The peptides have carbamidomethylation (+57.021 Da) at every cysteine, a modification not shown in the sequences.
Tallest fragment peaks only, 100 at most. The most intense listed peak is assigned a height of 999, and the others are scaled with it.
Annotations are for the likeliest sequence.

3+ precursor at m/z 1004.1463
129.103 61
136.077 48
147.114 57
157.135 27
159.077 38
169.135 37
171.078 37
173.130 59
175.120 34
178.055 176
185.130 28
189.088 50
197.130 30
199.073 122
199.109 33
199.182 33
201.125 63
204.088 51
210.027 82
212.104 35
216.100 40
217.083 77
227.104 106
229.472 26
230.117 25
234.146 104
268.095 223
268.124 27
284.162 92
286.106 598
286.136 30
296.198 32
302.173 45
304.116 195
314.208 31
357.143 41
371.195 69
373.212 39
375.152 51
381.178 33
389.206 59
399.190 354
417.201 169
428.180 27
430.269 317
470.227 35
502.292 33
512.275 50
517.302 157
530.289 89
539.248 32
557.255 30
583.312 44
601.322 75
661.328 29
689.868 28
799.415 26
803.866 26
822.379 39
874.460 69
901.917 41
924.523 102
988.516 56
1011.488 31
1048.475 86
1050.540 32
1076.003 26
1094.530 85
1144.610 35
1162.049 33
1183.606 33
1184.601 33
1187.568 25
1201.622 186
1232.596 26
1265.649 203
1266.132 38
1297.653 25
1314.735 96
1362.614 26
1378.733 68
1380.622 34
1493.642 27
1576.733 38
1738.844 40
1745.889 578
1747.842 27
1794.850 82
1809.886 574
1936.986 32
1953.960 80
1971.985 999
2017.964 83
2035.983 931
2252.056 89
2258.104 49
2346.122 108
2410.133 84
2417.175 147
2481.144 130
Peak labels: 1971.99: y18-CH4SO; 2035.98: y18; 286.11: b3-H2O; 1745.89: y16-CH4SO; 1809.89: y16; 399.19: b4-H2O; 430.27: y4; 304.12: b3; 417.20: b4; 517.30: y5; 2417.18: y23-CH4SO; 2481.14: y23; 199.07: b2-H2O; 2346.12: y22-CH4SO; 227.10: internal PE; 234.15: y2; 924.52: y9-CH4SO; 1314.74: y12-CH4SO; 284.16: internal VSP; 530.29: b5; 2252.06: y20; 2410.13: y22; 2017.96: y18-H2O; 217.08: b2; 601.32: b6; 371.20: internal SPVS; 1378.73: y12; 201.13: internal SL; 129.10: y1-H2O; 173.13: internal SL-CO; 389.21: a4; 147.11: y1; 988.52: y9; 375.15: internal SATD; 512.28: b5-H2O; 189.09: a2; 302.17: internal TSL; 583.31: b6-H2O; 159.08: internal AS; 169.14: internal PV-CO; 212.10: internal ASA-H2O; 1162.05: y21²⁺; 502.29: a5; 199.11: internal PE-CO; 296.20: internal SLL-H2O; 314.21: internal SLL; 197.13: internal PV; 185.13: internal LA; 689.87: y12²⁺; 157.14: internal LA-CO; 1076.00: y19²⁺; 230.12: internal ASA
What it could be:
  DTSLLASATDPEPCSSPHRPQM[Oxidation]VSPVSK | 0.99
PTMs: oxidation on M22
Chemical formula: C125H204N36O46S2
Protein: Protein TMED8 (TMED8, Q6PL24)
Species: Homo sapiens

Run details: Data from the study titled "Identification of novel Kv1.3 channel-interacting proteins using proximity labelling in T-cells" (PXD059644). The sample was taken from Homo sapiens. Digestion: trypsin. For these measurements the instrument was Q Exactive. Fragment m/z values are singly charged equivalents where a charge could be assigned, and as recorded otherwise.